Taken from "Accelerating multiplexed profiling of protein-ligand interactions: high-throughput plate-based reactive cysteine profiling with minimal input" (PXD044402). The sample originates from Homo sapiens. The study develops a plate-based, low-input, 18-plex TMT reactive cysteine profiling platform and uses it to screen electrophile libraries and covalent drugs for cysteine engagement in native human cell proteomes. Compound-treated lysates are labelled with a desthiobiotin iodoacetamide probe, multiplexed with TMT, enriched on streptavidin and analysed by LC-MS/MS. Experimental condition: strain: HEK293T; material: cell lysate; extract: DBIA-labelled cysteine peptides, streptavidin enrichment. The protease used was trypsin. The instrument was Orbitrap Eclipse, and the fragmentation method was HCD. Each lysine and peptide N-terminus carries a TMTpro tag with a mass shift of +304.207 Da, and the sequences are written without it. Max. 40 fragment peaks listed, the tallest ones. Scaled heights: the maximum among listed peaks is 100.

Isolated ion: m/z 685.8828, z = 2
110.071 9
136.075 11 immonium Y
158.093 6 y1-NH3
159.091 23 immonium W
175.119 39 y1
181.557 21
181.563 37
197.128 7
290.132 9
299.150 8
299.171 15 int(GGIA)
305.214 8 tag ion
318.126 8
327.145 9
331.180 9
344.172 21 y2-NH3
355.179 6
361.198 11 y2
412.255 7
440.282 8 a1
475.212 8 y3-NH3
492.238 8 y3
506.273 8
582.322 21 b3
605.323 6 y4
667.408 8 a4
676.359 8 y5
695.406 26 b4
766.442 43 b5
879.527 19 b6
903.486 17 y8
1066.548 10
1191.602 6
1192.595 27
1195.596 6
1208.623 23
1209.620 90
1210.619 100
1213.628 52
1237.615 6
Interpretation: YGGIALMWR, probability 99%
Modifications: only the fixed ones | Calculated monoisotopic mass: 1369.7501 Da | Share of listed intensity explained: 40% | From protein: 6-phosphogluconate dehydrogenase, decarboxylating (PGD, P52209) | Location: 355-363 | Organism: Homo sapiens | Termini: one end was not made by the enzyme | Residues the ladder does not order: none